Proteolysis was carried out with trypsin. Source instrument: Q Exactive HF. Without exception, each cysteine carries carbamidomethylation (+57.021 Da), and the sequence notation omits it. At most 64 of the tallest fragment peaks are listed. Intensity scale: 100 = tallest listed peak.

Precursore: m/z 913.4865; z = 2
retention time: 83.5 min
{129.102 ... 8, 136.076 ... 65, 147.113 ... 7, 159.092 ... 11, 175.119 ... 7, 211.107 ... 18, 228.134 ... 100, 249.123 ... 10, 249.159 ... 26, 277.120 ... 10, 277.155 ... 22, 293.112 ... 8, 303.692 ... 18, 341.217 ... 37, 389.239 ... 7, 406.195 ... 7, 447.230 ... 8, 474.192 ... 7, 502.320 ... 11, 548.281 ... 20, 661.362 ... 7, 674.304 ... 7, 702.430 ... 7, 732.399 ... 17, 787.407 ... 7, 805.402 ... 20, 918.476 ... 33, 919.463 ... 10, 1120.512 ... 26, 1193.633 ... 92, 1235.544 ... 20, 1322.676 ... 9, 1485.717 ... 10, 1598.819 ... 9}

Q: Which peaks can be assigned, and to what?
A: 129.102 = y1-H2O, 136.076 = imm. Y, 147.113 = y1, 211.107 = b2-NH3, 228.134 = b2, 249.159 = int LY-CO, 277.155 = int LY, 293.112 = int YE, 341.217 = b3, 389.239 = y3, 406.195 = int LYE, 502.320 = y4, 702.430 = y6, 1193.633 = y11, 1322.676 = y12, 1598.819 = y14

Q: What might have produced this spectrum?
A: VQLYEPSGSYSIIIEK, 99%

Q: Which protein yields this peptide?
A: Exodeoxyribonuclease 7 large subunit (xseA, Q8DVB5), residues 82 to 97.

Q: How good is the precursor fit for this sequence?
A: The deviation from the calculated m/z of 913.4827 is +4.1 ppm.

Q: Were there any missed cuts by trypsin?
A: It has none.

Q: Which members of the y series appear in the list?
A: y1, y3, y4, y6, y11, y12 and y14.